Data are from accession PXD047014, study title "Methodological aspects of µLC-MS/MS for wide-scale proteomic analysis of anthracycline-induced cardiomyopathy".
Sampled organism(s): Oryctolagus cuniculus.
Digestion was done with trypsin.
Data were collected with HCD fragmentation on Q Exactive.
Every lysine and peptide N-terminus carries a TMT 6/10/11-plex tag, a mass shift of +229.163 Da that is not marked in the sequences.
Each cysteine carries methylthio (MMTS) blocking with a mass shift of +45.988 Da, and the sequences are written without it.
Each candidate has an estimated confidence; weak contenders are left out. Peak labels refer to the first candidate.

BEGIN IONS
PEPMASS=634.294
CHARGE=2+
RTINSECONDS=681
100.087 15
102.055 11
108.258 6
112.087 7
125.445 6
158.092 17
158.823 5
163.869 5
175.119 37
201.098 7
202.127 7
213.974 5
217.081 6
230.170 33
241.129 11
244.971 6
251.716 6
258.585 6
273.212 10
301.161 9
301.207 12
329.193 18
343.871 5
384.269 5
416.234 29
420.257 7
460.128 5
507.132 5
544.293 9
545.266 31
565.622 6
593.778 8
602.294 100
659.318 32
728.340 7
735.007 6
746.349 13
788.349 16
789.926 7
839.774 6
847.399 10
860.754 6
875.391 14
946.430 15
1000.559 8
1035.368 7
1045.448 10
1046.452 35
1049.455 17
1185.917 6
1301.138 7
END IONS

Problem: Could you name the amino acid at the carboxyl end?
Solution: Arginine, written R.

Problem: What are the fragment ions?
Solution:
175.119 → y1
301.207 → b1
416.234 → b2
544.293 → b3
659.318 → b4
746.349 → b5
875.391 → b6
946.430 → b7
158.092 → y1-NH3
329.193 → y3-CH4SO
545.266 → y5-CH4SO
788.349 → y7-CH4SO
728.340 → b5-H2O
273.212 → a1
847.399 → a6
602.294 → precursor-CH4SO^2
102.055 → Imm-E
112.087 → Imm-R-NH3
230.170 → cleaved tag

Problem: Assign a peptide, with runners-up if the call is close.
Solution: ADQDSEAM(ox)R (secure)

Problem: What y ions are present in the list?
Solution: y1.